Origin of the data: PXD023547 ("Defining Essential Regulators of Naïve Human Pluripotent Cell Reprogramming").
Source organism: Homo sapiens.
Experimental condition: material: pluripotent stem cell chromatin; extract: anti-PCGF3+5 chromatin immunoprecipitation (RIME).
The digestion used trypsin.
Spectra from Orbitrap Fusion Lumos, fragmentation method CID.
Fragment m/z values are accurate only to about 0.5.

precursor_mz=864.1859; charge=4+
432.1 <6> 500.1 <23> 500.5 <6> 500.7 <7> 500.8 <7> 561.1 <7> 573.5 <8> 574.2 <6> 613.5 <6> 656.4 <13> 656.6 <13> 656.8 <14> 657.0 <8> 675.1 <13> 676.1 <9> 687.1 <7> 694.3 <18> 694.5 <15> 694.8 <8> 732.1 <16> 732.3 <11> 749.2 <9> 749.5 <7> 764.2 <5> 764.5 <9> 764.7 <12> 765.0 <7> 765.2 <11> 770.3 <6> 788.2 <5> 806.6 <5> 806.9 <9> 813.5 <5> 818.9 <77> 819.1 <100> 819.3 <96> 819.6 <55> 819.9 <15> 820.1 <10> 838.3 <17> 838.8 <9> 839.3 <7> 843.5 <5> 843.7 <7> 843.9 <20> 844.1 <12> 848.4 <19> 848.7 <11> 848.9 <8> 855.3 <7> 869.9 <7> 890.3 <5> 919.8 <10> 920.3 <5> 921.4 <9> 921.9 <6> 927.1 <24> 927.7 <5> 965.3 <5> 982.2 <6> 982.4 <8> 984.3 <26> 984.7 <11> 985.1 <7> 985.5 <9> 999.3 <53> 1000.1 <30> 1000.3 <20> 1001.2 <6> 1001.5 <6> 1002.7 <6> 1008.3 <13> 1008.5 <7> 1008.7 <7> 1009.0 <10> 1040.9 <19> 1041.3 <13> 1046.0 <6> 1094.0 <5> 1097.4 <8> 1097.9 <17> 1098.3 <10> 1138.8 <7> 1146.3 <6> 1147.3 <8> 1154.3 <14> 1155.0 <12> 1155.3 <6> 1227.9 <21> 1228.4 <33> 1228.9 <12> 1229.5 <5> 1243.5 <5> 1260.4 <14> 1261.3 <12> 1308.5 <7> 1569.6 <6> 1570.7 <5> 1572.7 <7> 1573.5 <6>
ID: (tmtpro)-FNK(tmtpro)DQ(deam)QSAFYEILNM(ox)PNLNEEQR
Assignment confidence: very low, 25%
Other possibilities: (tmtpro)-FNK(tmtpro)DQQ(deam)SAFYEILNM(ox)PNLNEEQR - very low, 25%; (tmtpro)-FN(deam)K(tmtpro)DQQSAFYEILNM(ox)PNLNEEQR - very low, 20%; (tmtpro)-FNK(tmtpro)DQQSAFYEILNM(ox)PN(deam)LNEEQR - very low, 10%
The doubt is over which residue is modified.
Observed mass: 3452.714 Da
Interpreted peaks, assuming the first: 999.3 is y8 or y16 2+, 1228.4 is b15 2+ or y20 2+, 500.1 is b3 2+ or y8 2+, 1260.4 is y10, 1041.3 is b12 2+, 675.1 is y5, 1261.3 is y10 M+1, 1155.0 is b14 2+, 765.2 is b8 2+, 984.7 is b11 2+, 838.8 is b9 2+, 561.1 is y4